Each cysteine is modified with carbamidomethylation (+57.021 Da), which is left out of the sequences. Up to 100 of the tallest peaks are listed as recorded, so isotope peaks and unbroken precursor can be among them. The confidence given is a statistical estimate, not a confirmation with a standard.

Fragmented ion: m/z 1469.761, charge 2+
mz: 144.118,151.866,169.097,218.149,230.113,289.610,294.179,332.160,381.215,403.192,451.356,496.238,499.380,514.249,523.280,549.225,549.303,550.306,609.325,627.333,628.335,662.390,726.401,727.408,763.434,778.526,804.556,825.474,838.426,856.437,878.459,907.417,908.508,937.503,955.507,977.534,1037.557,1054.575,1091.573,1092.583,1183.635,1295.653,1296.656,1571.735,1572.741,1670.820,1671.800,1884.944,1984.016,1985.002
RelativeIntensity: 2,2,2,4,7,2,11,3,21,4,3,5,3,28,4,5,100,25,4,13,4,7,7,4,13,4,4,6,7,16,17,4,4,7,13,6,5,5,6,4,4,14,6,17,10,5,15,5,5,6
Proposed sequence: TQPTLSDIVVTLVEM(ox)GFNVDTLPAYAK 99%
Calculated monoisotopic mass: 2937.5045 Da
Intensity explained: 79%
Measured neutral mass: 2937.507 Da
Order taken from the database: T1-Q2, P3-I8, T11-L12, E14-M15, G16-F17, P23-A24, A26-K27
Ion assignments: y5 = 549.303, internal PTLSD = 514.249, y5 isotope = 550.306, y3 = 381.215, y14 = 1571.735, y8 = 878.459, b8 = 856.437, y12 = 1295.653, internal PTLSDI = 627.333, b9 = 955.507, y7 = 763.434, y14 isotope = 1572.741, y6 = 662.390, b8-H2O = 838.426, b2 = 230.113, b9-H2O = 937.503, y10 = 1091.573, y9 = 977.534, y12 isotope = 1296.656, y18 = 1984.016, y15 = 1670.820, y17 = 1884.944, b10 = 1054.575, b10-NH3 = 1037.557, internal PTLSDI isotope = 628.335, y2 = 218.149, b5-H2O = 523.280, y10 isotope = 1092.583, internal PAY = 332.160, internal PA = 169.097

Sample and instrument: Organism(s): Homo sapiens. Cleaved with trypsin. The fragmentation method was HCD.